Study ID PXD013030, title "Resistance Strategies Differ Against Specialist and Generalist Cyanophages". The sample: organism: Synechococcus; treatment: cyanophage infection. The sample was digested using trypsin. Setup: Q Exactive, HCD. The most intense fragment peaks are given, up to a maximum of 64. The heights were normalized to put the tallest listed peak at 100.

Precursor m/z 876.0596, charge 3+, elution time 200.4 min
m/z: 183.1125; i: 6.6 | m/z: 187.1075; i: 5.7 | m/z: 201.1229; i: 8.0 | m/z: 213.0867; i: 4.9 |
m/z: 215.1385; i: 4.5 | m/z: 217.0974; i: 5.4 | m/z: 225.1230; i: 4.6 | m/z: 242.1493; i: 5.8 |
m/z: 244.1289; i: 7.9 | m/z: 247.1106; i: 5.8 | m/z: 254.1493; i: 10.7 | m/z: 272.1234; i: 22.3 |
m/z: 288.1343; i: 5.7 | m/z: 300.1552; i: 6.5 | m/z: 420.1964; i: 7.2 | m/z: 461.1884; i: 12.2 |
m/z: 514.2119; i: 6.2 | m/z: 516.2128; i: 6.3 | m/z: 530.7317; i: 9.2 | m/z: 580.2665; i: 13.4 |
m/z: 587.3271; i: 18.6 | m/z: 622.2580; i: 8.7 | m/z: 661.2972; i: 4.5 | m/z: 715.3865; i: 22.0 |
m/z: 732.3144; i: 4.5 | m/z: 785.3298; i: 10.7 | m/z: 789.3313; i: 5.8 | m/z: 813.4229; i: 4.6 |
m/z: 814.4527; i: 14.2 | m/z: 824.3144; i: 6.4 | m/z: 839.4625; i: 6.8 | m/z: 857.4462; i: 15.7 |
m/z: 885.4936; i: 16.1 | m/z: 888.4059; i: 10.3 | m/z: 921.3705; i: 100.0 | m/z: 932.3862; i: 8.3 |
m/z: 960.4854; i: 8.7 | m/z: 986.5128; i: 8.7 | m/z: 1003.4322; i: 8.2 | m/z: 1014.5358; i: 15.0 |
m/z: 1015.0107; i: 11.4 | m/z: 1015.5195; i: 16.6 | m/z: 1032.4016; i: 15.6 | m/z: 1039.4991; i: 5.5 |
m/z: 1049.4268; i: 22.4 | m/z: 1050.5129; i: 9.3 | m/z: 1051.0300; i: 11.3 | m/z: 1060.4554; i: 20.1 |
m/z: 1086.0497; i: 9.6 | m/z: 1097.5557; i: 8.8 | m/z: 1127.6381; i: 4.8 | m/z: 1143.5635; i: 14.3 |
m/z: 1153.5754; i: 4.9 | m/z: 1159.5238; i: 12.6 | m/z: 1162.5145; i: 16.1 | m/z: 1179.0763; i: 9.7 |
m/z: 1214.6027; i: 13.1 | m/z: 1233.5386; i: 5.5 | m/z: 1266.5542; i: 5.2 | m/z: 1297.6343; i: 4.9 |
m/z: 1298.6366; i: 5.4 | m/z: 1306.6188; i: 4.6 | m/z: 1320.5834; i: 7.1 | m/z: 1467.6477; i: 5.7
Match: [Carbamidomethyl]-VDPETGEFAGVFSAIQPSDSDMGGR
Posterior probability: 65%
Runners-up: VD[Carbamidomethyl]PETGEFAGVFSAIQPSDSDMGGR (5%); something unlisted (30%)
The peaks do not settle the modification site.
Neutral mass: 2625.157 Da
Peak assignments under the best match: int(DP) at 213.09, int(IQ) at 242.15, a2 at 244.13, b2 at 272.12, y4 at 420.20, y9²⁺ at 461.19, int(PETGE) at 514.21, y10-H2O²⁺ at 516.21, y6 at 622.26, b7 at 785.33, y8 at 824.31, y9 at 921.37, b8 at 932.39, b9 at 1003.43, y10-NH3 at 1032.40, y10 at 1049.43, b10 at 1060.46, b11 at 1159.52, y11 at 1162.51, y12 at 1233.54, y13 at 1320.58, y14 at 1467.65